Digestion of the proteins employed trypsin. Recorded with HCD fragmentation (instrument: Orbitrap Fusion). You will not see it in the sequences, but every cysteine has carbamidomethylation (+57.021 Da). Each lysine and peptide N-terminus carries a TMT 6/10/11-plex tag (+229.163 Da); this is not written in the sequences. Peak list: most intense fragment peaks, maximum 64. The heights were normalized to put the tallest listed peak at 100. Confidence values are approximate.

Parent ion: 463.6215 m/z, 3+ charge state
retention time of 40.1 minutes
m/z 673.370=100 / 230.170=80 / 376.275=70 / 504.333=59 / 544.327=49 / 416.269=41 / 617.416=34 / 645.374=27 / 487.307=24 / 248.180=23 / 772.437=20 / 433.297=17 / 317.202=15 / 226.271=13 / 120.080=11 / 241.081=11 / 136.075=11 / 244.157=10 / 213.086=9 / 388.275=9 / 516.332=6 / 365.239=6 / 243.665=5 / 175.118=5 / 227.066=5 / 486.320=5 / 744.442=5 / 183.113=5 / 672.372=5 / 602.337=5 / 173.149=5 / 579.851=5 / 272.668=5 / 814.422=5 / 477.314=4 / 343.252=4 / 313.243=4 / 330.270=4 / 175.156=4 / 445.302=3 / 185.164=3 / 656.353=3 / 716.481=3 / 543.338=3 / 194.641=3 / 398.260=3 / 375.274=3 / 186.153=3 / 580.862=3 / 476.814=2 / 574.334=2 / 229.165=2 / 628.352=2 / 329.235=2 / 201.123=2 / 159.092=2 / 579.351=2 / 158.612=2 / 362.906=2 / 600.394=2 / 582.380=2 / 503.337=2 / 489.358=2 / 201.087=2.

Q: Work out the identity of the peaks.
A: [(376.275, "y1"), (504.333, "y2"), (617.416, "y3"), (716.481, "y4"), (317.202, "b1"), (416.269, "b2"), (544.327, "b3"), (673.370, "b4"), (772.437, "b5"), (486.320, "y2-H2O"), (244.157, "y2-NH3++"), (600.394, "y3-NH3"), (398.260, "b2-H2O"), (388.275, "a2"), (516.332, "a3"), (645.374, "a4"), (744.442, "a5"), (230.170, "cleaved tag")]

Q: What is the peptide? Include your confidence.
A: SVQEVLQK 99%

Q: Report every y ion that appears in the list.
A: y1, y2, y3 and y4.

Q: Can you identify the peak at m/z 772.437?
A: The ion at m/z 772.437 is b5, corresponding to the first 5 residues (SVQEV), charge 1+.

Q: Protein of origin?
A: Origin recognition complex subunit 4 (ORC4, O43929), residues 261 to 268.

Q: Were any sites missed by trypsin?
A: Missed sites: 0.